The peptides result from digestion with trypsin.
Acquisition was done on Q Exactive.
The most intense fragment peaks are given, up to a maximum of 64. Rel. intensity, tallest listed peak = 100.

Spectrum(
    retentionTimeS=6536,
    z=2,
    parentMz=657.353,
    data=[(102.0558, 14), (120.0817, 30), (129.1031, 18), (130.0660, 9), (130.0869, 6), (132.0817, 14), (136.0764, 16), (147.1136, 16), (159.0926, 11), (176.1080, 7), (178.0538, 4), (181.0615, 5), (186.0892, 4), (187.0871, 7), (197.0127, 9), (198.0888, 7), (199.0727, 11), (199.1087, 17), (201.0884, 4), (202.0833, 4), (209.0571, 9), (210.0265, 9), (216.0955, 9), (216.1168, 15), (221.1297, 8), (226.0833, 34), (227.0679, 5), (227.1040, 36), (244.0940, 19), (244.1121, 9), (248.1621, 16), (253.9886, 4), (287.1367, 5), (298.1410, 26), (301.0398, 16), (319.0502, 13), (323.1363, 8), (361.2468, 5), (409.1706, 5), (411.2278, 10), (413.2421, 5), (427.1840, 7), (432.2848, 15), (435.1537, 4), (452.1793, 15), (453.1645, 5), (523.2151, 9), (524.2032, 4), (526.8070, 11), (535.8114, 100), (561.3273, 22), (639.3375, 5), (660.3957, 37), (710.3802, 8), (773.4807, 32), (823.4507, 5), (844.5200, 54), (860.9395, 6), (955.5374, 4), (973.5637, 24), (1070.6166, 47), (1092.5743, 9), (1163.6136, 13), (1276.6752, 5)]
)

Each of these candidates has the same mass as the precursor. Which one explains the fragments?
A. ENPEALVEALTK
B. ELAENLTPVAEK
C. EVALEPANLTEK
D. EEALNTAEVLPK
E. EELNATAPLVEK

Best fit: A

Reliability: 99%
Ions assigned:
| m/z | ion |
|---|---|
| 147.1136 | y1 |
| 248.1621 | y2 |
| 361.2468 | y3 |
| 432.2848 | y4 |
| 561.3273 | y5 |
| 660.3957 | y6 |
| 773.4807 | y7 |
| 844.5200 | y8 |
| 973.5637 | y9 |
| 1070.6166 | y10 |
| 535.8114 | y10 2+ |
| 244.0940 | b2 |
| 129.1031 | y1-H2O |
| 130.0869 | y1-NH3 |
| 526.8070 | y10-H2O 2+ |
| 226.0833 | b2-H2O |
| 227.0679 | b2-NH3 |
| 323.1363 | b3-H2O |
| 452.1793 | b4-H2O |
| 453.1645 | b4-NH3 |
| 523.2151 | b5-H2O |
| 524.2032 | b5-NH3 |
| 102.0558 | a1 |
| 199.1087 | PE-CO internal |
| 201.0884 | EA internal |
| 227.1040 | PE internal |
| 298.1410 | PEA internal |
| 411.2278 | PEAL internal |
| 413.2421 | EALV internal |
| 639.3375 | PEALVE internal |